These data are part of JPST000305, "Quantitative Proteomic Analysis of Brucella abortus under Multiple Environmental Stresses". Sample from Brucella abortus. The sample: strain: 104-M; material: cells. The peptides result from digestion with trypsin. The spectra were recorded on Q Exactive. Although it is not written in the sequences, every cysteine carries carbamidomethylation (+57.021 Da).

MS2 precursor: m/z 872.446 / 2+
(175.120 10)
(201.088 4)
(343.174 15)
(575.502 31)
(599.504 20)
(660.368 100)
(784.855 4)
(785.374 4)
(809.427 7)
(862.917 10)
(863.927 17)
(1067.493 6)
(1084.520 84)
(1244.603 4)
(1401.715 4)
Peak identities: y6 at 660.368; b10 at 1084.520; prec-NH3(2+) at 863.927; b3 at 343.174; y1 at 175.120; b10-NH3 at 1067.493; y13 at 1401.715
Peptide candidates:
  RADGNIGWVDPSTVTR: toss-up, 60%